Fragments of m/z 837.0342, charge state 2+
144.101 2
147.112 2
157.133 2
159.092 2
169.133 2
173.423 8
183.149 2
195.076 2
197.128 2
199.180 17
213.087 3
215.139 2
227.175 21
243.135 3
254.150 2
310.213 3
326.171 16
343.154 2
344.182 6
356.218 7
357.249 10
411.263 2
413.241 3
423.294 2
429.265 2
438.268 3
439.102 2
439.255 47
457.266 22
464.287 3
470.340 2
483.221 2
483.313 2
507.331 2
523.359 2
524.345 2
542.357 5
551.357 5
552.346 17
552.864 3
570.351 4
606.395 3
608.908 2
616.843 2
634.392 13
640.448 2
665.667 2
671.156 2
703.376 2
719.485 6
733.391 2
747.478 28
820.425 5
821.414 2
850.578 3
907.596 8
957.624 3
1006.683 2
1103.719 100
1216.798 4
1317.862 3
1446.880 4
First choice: IIETIPVGPLGLIPLK (99%)
Modifications: none
Elemental formula: C81H141N17O20
Calculated mass: 1672.0539 Da
Intensity explained: 73%
Cleavages seen: 11 of 15
Order taken from the database: P9-L10, G11-L12, P14-L15
Labelled peaks:
144.101 2 ?
147.112 2 y1
157.133 2 ?
159.092 2 ?
169.133 2 int. PV-CO
173.423 8 ?
183.149 2 ?
195.076 2 ?
197.128 2 int. PV
199.180 17 a2
213.087 3 ?
215.139 2 int. TI
227.175 21 b2
243.135 3 int. IE
254.150 2 int. PVG
310.213 3 int. IPV
326.171 16 int. IET-H2O
343.154 2 ?
344.182 6 int. IET
356.218 7 b3
357.249 10 y3
411.263 2 int. TIPV
413.241 3 ?
423.294 2 ?
429.265 2 ?
438.268 3 ?
439.102 2 ?
439.255 47 b4-H2O
457.266 22 b4
464.287 3 int. PVGPL
470.340 2 y4
483.221 2 ?
483.313 2 ?
507.331 2 ?
523.359 2 ?
524.345 2 ?
542.357 5 a5
551.357 5 ?
552.346 17 b5-H2O
552.864 3 ?
570.351 4 b5
606.395 3 ?
608.908 2 y12++
616.843 2 ?
634.392 13 ?
640.448 2 y6
665.667 2 ?
671.156 2 ?
703.376 2 ?
719.485 6 ?
733.391 2 ?
747.478 28 ?
820.425 5 ?
821.414 2 ?
850.578 3 y8
907.596 8 y9
957.624 3 ?
1006.683 2 y10
1103.719 100 y11
1216.798 4 y12
1317.862 3 y13
1446.880 4 y14

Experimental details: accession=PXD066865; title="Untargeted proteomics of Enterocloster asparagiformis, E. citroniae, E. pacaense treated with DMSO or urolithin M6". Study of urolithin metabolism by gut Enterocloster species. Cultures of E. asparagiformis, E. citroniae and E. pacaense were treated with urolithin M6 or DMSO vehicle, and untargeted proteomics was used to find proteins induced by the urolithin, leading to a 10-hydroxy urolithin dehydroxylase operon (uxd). Experimental condition: material: cell lysate; treatment: vehicle (DMSO); time: 4 h. Proteolytic enzyme: trypsin. Which instrument? Orbitrap Fusion.